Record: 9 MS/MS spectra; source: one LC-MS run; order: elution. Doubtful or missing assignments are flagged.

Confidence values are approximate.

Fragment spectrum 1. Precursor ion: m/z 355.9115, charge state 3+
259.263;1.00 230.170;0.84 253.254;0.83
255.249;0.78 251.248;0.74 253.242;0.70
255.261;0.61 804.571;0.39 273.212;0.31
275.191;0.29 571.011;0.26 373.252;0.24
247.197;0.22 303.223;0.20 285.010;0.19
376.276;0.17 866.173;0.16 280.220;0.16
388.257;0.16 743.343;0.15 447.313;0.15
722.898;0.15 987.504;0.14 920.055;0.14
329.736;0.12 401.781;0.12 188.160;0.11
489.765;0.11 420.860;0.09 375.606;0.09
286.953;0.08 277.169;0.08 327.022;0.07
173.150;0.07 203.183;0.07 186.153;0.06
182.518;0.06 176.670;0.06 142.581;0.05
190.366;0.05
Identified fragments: no assignments
Sequence: unidentified

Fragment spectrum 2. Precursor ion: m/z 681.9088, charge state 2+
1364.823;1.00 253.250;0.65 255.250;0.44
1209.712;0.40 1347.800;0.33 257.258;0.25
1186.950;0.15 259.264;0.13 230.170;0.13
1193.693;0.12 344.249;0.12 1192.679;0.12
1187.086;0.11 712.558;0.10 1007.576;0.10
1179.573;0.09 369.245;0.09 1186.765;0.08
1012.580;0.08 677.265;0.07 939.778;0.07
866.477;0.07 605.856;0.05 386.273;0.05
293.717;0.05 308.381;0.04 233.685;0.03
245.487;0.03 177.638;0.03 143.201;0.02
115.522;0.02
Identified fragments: no assignments
Sequence: unidentified

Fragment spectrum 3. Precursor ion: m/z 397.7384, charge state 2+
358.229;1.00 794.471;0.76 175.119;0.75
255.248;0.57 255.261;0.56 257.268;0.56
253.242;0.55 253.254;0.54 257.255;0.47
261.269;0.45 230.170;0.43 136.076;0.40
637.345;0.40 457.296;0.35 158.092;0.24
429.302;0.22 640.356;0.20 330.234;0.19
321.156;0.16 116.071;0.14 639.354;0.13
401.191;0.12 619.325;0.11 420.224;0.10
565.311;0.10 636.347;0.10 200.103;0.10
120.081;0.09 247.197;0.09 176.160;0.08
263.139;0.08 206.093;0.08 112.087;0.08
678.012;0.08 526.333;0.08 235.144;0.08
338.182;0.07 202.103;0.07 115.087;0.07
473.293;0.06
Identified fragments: no assignments
Sequence: none found

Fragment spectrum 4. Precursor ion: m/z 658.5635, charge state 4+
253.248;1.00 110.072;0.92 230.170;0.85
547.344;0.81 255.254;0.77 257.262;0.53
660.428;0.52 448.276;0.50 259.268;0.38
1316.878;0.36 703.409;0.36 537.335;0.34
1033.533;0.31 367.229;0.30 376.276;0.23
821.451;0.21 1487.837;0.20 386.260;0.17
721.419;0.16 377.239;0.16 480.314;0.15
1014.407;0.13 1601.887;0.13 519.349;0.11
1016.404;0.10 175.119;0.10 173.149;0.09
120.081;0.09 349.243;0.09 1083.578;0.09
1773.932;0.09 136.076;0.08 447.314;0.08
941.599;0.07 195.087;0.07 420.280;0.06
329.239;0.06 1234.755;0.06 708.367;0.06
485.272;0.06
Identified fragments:
- 376.276: y1+ +K[+229.1629]
- 1014.407: y6+
- 367.229: b1+ +[+229.1629]-H
- 480.314: b2+ +L
- 537.335: b3+ +G
- 721.419: b5+ +PS
- 703.409: b5-H2O+
- 110.072: immonium H
- 230.170: whole tag
Sequence: [+229.1629]-HLGPSMIQQMQHPC[+45.9877]NEC[+45.9877]K[+229.1629]
Assignment confidence: 0.75
Next best: none

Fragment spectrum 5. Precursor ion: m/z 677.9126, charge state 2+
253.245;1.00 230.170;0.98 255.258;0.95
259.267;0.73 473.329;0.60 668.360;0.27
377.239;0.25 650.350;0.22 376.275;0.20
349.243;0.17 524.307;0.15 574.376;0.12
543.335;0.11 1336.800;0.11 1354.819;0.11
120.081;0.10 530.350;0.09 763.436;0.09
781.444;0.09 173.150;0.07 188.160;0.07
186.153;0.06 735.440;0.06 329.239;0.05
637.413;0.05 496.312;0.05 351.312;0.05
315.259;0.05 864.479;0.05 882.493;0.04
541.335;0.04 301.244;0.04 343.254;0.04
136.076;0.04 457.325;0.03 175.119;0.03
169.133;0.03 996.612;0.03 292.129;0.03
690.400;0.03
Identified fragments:
- 376.275: y1+ +K(+229.16)
- 473.329: y2+ +P
- 574.376: y3+ +T
- 377.239: b1+ +(+229.16)-F
- 349.243: a1+
- 1354.819: precursor+
- 120.081: immonium F
- 230.170: whole tag
Sequence: (+229.16)-FRFTTPK(+229.16)
Assignment confidence: 0.75
Next best: none

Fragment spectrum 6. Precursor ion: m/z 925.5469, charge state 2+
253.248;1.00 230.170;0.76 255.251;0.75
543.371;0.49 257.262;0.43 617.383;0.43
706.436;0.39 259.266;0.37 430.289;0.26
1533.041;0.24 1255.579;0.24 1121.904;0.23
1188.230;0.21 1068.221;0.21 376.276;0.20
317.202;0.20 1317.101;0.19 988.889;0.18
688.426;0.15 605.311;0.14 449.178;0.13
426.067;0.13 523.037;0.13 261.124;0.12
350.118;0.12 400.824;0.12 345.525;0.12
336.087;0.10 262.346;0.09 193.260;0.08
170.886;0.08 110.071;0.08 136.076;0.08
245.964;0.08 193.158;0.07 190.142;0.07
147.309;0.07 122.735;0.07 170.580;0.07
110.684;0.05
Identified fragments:
- 376.276: y1+ +K(+229.16)
- 617.383: y4+ +PSG
- 688.426: y5+ +A
- 317.202: b1+ +(+229.16)-S
- 430.289: b2+ +I
- 543.371: b3+ +L
- 706.436: b4+ +Y
- 136.076: immonium Y
- 230.170: whole tag
Sequence: (+229.16)-SILYVPPYAPSGK(+229.16)
Assignment confidence: 0.90
Next best: none
Bonds covered: 7 of 12; Protein's organism: Pisum sativum

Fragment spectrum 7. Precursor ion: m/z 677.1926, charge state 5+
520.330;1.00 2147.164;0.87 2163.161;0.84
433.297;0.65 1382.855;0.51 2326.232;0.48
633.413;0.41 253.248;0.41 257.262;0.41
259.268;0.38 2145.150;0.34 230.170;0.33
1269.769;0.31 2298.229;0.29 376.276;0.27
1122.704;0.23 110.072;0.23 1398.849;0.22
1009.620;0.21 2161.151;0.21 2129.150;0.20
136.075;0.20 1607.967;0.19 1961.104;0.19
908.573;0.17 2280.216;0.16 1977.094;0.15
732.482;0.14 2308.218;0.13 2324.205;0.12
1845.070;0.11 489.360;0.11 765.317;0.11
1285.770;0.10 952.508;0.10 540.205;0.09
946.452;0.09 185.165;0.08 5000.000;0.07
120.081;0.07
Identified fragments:
- 376.276: y1+ +K[+229.1629]
- 433.297: y2+ +G
- 520.330: y3+ +S
- 633.413: y4+ +L
- 732.482: y5+ +V
- 120.081: immonium F
- 230.170: whole tag
Sequence: [+229.1629]-SK[+229.1629]PRTLFLPQC[+45.9877]TDADFILVVLSGK[+229.1629]
Assignment confidence: 0.60
Next best: none

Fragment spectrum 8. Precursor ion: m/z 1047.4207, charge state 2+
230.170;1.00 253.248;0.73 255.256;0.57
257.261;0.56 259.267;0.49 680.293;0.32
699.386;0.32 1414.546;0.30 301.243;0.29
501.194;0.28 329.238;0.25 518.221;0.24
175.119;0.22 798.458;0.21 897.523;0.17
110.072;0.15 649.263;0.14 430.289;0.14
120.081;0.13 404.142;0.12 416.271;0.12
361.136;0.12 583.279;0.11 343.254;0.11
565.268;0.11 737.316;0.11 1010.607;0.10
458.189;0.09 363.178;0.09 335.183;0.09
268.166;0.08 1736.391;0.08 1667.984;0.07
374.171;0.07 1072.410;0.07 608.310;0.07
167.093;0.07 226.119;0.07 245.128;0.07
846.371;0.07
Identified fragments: no assignments
Sequence: no reliable match

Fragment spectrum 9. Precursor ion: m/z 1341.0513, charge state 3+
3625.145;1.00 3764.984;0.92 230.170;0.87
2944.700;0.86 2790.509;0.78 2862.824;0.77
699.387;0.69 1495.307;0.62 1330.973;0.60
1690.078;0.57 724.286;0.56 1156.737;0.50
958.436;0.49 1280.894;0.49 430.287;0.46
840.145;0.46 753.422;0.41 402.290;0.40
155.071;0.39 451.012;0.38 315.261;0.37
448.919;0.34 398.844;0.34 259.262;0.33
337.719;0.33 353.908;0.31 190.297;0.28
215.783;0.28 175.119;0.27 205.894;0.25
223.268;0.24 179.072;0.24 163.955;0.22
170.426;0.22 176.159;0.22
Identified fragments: no assignments
Sequence: unidentified

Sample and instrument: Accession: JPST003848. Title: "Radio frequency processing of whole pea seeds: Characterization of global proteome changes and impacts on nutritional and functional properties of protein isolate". The material is from Lathyrus oleraceus subsp. oleraceus. Yellow pea seeds were treated with radio frequency processing and the protein isolate was analysed by TMT-labelled global proteomics. Runs are fractions of two TMT plexes; the mixed conditions are labelled within each run. Sample details: material: seed protein isolate. Enzyme used for proteolysis: trypsin. Mass spectrometer used: Q Exactive.